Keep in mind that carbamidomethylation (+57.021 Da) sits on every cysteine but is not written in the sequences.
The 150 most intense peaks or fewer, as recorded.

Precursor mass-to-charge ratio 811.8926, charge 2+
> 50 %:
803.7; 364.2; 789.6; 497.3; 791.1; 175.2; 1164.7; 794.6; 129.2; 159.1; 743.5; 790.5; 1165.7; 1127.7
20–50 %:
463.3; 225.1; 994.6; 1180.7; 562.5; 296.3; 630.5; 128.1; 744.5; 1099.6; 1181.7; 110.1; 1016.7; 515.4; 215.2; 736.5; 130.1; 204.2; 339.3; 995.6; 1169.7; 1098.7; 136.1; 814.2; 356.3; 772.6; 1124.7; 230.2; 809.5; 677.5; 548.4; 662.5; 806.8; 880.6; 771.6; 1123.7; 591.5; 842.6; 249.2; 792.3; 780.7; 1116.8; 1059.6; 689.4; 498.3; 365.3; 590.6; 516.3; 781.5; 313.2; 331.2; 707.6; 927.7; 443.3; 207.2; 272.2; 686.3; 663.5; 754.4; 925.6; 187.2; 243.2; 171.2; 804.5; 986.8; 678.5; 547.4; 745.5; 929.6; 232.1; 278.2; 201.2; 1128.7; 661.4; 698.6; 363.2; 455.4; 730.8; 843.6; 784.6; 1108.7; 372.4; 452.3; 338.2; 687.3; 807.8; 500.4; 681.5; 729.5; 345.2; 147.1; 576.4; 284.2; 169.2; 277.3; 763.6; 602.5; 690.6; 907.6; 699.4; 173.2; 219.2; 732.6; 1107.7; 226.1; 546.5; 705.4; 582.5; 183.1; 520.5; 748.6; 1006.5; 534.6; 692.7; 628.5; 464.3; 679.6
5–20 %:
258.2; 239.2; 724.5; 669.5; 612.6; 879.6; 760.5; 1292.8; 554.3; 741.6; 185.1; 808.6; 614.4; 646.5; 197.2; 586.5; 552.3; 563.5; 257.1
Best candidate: SAATQGLNAFN[Deamidated]SDAVR
Probability: 0.85
Other possibilities: something unlisted (0.15)
PTMs: deamidation on N11
Formula: C67H107N21O26
Theoretical neutral mass: 1621.7696 Da
Explained intensity: 14%
Protein: Uncharacterized protein (TGME49_243930, S8F712)
Precursor neutral mass: 1621.771 Da
Order taken from the database: S1-A2, S12-D13, A14-V15
Fragment ions: 159.1 (b2) | 175.2 (y1) | 230.2 (b3) | 313.2 (b4-18) | 331.2 (b4) | 345.2 (y3) | 443.3 (y4-17) | 547.4 (y5) | 662.5 (y6) | 743.5 (b8) | 809.5 (y7) | 880.6 (y8) | 994.6 (y9) | 995.6 (y9+i) | 1107.7 (y10) | 1164.7 (y11) | 1165.7 (y11+i) | 1292.8 (y12)

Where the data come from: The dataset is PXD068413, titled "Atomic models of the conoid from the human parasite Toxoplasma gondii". Derived from Toxoplasma gondii. Proteins were subjected to digestion with trypsin. Instrument | Orbitrap Eclipse. Fragment m/z values are accurate only to about 0.5.